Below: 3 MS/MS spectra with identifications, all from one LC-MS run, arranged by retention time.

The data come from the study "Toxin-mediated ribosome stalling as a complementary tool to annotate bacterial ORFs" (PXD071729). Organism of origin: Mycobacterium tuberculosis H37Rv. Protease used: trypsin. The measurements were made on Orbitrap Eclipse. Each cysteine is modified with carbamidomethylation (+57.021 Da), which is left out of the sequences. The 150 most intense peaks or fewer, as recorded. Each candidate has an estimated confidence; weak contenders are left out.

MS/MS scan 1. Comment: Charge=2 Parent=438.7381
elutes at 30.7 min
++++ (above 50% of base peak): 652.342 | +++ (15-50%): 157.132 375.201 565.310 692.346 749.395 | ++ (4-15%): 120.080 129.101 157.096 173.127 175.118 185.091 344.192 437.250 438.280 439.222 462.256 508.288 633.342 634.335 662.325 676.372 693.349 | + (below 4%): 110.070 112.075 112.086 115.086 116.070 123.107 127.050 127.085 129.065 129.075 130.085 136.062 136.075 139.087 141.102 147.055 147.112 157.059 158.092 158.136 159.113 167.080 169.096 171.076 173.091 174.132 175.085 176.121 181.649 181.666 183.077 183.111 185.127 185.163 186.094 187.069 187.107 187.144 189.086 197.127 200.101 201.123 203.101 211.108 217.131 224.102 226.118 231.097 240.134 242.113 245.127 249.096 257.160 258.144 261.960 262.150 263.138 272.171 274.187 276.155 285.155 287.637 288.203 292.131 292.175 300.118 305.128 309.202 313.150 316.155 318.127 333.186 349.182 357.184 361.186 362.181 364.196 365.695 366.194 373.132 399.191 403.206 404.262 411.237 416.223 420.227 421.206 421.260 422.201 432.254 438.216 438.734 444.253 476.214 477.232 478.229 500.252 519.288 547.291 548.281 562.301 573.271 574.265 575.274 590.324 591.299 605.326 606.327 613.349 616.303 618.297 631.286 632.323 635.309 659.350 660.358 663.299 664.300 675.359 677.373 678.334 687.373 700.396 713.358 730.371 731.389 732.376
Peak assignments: 147.112 is y(1)+ +K, 276.155 is y(2)+ +E, 462.256 is y(4)+ +SV, 591.299 is y(5)+ +E, 692.346 is y(6)+ +T, 185.127 is b(2)+ +AI, 730.371 is b(7)+, 129.101 is y(1)-H2O+, 130.085 is y(1)-NH3+, 258.144 is y(2)-H2O+, 444.253 is y(4)-H2O+, 574.265 is y(5)-NH3+, 287.637 is y(5)-NH3++, 157.132 is a(2)+, 438.734 is parent++, 158.136 is a(2)+ isotope, 693.349 is y(6)+ isotope
Top hit: AITESVEK (confidence 0.90)
Molecular formula: C37H65N9O15; Calculated mass: 875.4600 Da; Error: +1.9 ppm; Intensity explained: 13%; Cleavages seen: 5 of 7; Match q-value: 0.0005; From protein: Possible conserved membrane protein (Rv1024, P96376)
Likely also present: GAPSGAYVR (2+, m/z 439.23): 129.065 is b(2)+, 175.118 is y(1)+, 226.118 is b(3)+, 274.187 is y(2)+, 313.150 is b(4)+, 437.250 is y(3)+, 508.288 is y(4)+, 565.310 is y(5)+, 652.342 is y(6)+, 749.395 is y(7)+

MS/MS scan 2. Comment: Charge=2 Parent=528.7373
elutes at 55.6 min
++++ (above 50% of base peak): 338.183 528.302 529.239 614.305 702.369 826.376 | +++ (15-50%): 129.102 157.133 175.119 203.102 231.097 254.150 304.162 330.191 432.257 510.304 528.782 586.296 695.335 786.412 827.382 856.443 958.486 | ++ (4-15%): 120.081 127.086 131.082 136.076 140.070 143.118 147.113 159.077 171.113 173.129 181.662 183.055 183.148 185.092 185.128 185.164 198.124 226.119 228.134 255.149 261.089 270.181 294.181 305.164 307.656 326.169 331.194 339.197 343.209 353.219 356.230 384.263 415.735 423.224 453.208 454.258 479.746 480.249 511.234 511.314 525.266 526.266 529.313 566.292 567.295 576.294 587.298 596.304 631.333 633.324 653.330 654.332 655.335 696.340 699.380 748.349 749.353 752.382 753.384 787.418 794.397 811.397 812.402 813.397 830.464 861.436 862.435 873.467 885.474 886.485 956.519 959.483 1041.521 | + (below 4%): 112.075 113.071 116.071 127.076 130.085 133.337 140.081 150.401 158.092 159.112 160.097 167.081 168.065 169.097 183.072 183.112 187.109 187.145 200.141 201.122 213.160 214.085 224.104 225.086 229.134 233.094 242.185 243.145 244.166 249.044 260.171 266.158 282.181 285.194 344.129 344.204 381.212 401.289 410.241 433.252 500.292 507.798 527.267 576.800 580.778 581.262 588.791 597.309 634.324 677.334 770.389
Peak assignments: 175.119 is y(1)+ +R, 338.183 is y(2)+ +Y, 453.208 is y(3)+ +D, 566.292 is y(4)+ +L, 695.335 is y(5)+ +E, 826.376 is y(6)+ +M, 231.097 is b(2)+ +TE, 158.092 is y(1)-NH3+, 344.129 is b(3)-H2O+, 203.102 is a(2)+, 136.076 is immonium Y, 567.295 is y(4)+ isotope, 696.340 is y(5)+ isotope, 827.382 is y(6)+ isotope
Top hit: TEMELDYR (confidence 0.99)
Molecular formula: C44H69N11O17S; Calculated mass: 1055.4594 Da; Error: +0.6 ppm; Intensity explained: 18%; Cleavages seen: 6 of 7; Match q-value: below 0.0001; From protein: Probable conserved ATP-binding protein ABC transporter (Rv3197, O53343)
Likely also present: VAVSLGADAPR (2+, m/z 528.30): 171.113 is b(2)+, 270.181 is b(3)+, 343.209 is y(3)+, 586.296 is y(6)+, 699.380 is y(7)+, 786.412 is y(8)+, 885.474 is y(9)+, 956.519 is y(10)+

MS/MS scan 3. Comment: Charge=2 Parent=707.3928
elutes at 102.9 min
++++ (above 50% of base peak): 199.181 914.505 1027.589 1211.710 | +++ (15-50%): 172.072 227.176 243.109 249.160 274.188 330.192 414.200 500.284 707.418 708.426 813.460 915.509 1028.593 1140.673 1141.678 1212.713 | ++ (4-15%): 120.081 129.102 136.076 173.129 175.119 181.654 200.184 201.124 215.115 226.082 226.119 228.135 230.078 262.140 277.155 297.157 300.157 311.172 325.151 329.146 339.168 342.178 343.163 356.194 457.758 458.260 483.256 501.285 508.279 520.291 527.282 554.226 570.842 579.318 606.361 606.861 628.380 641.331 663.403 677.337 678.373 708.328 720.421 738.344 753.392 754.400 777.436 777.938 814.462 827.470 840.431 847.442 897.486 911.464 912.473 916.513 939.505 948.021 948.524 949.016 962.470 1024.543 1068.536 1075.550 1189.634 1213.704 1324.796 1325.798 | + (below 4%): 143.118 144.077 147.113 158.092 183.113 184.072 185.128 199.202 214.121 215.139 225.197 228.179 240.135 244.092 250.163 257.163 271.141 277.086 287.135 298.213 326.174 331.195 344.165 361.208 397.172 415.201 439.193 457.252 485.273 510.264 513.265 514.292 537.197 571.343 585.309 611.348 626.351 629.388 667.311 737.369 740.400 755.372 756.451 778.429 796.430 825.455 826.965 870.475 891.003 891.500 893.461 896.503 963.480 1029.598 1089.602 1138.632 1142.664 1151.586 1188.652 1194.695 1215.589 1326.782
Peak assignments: 147.113 is y(1)+ +K, 457.252 is y(3)+ +YF, 585.309 is y(5)+ +GA, 753.392 is y(7)+ +PA, 840.431 is y(8)+ +S, 911.464 is y(9)+ +A, 1024.543 is y(10)+ +I, 277.155 is b(2)+ +YL, 129.102 is y(1)-H2O+, 893.461 is y(9)-H2O+, 249.160 is a(2)+, 120.081 is immonium F, 136.076 is immonium Y, 250.163 is a(2)+ isotope, 912.473 is y(9)+ isotope
Top hit: YLLIASPAGAYFK (confidence 0.90)
Molecular formula: C70H104N14O17; Calculated mass: 1412.7704 Da; Error: +0.5 ppm; Intensity explained: 7%; Cleavages seen: 8 of 12; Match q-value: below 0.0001; From protein: Branched-chain-amino-acid aminotransferase (ilvE, P9WQ75)
Likely also present: LINGAVNDLALITGQKPEVR (3+, m/z 707.74): 175.119 is y(1)+, 227.176 is b(2)+, 274.188 is y(2)+, 500.284 is y(4)+, 628.380 is y(5)+, 813.460 is y(7)+, 914.505 is y(8)+, 1027.589 is y(9)+, 1140.673 is y(10)+, 1211.710 is y(11)+, 1324.796 is y(12)+